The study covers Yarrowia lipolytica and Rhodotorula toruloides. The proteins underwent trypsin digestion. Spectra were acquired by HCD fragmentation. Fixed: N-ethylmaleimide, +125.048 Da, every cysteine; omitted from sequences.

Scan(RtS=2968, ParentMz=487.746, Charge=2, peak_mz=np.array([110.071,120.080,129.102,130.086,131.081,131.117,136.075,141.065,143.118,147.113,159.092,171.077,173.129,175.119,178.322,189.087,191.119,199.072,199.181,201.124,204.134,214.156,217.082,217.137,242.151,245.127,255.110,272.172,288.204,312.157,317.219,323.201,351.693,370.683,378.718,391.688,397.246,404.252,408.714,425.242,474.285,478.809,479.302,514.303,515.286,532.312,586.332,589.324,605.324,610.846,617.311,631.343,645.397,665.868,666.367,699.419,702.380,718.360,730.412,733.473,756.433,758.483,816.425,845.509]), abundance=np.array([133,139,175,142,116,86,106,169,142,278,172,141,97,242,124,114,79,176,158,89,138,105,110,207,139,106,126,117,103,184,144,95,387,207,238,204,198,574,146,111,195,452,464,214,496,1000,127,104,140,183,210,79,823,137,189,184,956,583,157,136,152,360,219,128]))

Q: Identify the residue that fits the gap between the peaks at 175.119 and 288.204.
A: Observed difference: 113.085. Matching residue: leucine or isoleucine (L/I). Residue mass: 113.084.

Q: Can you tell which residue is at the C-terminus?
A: Arginine (R)

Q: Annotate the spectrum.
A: 175.119 -> y1 | 288.204 -> y2 | 474.285 -> y3 | 605.324 -> y4 | 702.380 -> y5 | 351.693 -> y5^2 | 816.425 -> y6 | 408.714 -> y6^2 | 141.065 -> b2-18 | 255.110 -> b3-18 | 131.081 -> a2 | 245.127 -> a3 | 159.092 -> immonium W

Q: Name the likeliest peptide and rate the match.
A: GTNPMWLR
How sure: firm, 99%

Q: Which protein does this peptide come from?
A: Uncharacterized protein (FGENESH: predicted gene_4.110, A0A0K3CC48, Rhodotorula toruloides), residues 44 to 51; the same sequence is also encoded elsewhere (other genes: 4).

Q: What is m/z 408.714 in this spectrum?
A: m/z 408.714 represents y6^2, namely the last 6 residues (NPMWLR), charge 2+.

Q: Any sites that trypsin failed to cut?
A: No missed sites.